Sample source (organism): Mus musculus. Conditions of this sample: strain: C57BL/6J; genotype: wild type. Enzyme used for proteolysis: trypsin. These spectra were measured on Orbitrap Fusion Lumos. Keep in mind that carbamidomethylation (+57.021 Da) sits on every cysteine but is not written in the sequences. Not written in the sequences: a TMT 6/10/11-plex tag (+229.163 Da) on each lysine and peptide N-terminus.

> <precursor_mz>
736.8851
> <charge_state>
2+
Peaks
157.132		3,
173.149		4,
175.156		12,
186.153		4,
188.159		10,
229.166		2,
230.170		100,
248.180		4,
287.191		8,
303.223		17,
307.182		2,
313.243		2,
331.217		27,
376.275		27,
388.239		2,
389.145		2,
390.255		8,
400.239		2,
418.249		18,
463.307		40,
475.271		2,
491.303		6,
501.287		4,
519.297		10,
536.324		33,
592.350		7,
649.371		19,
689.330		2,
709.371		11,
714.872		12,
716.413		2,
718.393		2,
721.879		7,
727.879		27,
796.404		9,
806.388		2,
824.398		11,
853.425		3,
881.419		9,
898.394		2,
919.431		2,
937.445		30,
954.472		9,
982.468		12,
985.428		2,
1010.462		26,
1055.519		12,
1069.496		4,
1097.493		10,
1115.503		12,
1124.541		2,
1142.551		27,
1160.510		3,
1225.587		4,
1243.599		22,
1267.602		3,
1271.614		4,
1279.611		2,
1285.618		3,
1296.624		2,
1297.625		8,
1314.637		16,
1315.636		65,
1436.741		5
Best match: TSTW(+31.99)SGESK (fairly high, 90%)
Formula: C57[13C]8H103N13[15N]2O23 | Monoisotopic mass: 1471.7560 Da | Error: -0.3 ppm | Bonds covered: 7 of 8 | Species: Mus musculus | Residues whose order the peaks leave open: W4-S5
Assignments: 376.275 -> y_1, 463.307 -> y_2, 592.350 -> y_3, 649.371 -> y_4, 954.472 -> y_6, 1055.519 -> y_7, 1142.551 -> y_8, 331.217 -> b_1, 418.249 -> b_2, 519.297 -> b_3, 824.398 -> b_5, 881.419 -> b_6, 1010.462 -> b_7, 1097.493 -> b_8, 718.393 -> y_5-H2O, 937.445 -> y_6-NH3, 1124.541 -> y_8-H2O, 400.239 -> b_2-H2O, 501.287 -> b_3-H2O, 806.388 -> b_5-H2O, 303.223 -> a_1, 390.255 -> a_2, 491.303 -> a_3, 796.404 -> a_5, 853.425 -> a_6, 982.468 -> a_7, 1069.496 -> a_8, 727.879 -> parent-H2O²⁺, 230.170 -> cleaved tag